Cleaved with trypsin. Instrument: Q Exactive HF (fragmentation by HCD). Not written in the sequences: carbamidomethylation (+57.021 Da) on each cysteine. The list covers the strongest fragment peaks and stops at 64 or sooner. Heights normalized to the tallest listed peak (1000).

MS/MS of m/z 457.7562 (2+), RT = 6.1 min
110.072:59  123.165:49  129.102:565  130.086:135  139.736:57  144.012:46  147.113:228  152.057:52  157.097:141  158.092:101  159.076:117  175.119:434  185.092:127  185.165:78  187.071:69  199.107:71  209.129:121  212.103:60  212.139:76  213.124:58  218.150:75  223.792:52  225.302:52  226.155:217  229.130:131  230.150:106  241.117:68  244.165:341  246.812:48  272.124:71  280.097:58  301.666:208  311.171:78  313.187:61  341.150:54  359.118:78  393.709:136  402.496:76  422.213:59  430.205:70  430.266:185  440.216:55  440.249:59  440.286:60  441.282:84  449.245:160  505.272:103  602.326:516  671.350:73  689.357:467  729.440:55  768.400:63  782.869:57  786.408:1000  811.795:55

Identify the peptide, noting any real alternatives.
KPSPSAATR
Match confidence: 99%

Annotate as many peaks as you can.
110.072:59 [unassigned]  123.165:49 [unassigned]  129.102:565 [unassigned]  130.086:135 [unassigned]  139.736:57 [unassigned]  144.012:46 [unassigned]  147.113:228 [unassigned]  152.057:52 [unassigned]  157.097:141 [int(PS-CO)]  158.092:101 [y1-NH3]  159.076:117 [int(SA)]  175.119:434 [y1]  185.092:127 [int(PS)]  185.165:78 [unassigned]  187.071:69 [unassigned]  199.107:71 [unassigned]  209.129:121 [b2-NH3]  212.103:60 [unassigned]  212.139:76 [unassigned]  213.124:58 [unassigned]  218.150:75 [unassigned]  223.792:52 [unassigned]  225.302:52 [unassigned]  226.155:217 [b2]  229.130:131 [unassigned]  230.150:106 [unassigned]  241.117:68 [unassigned]  244.165:341 [unassigned]  246.812:48 [unassigned]  272.124:71 [int(SPS)]  280.097:58 [unassigned]  301.666:208 [y6++]  311.171:78 [b7-H2O++]  313.187:61 [b3]  341.150:54 [unassigned]  359.118:78 [unassigned]  393.709:136 [y8++]  402.496:76 [unassigned]  422.213:59 [unassigned]  430.205:70 [unassigned]  430.266:185 [unassigned]  440.216:55 [int(PSPSA)]  440.249:59 [unassigned]  440.286:60 [unassigned]  441.282:84 [unassigned]  449.245:160 [p-NH3++]  505.272:103 [y5]  602.326:516 [y6]  671.350:73 [y7-H2O]  689.357:467 [y7]  729.440:55 [unassigned]  768.400:63 [y8-H2O]  782.869:57 [unassigned]  786.408:1000 [y8]  811.795:55 [unassigned]

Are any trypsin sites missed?
No, none.

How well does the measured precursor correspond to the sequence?
Error -0.3 ppm vs. calculated m/z 457.7563.

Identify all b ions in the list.
b2 and b3.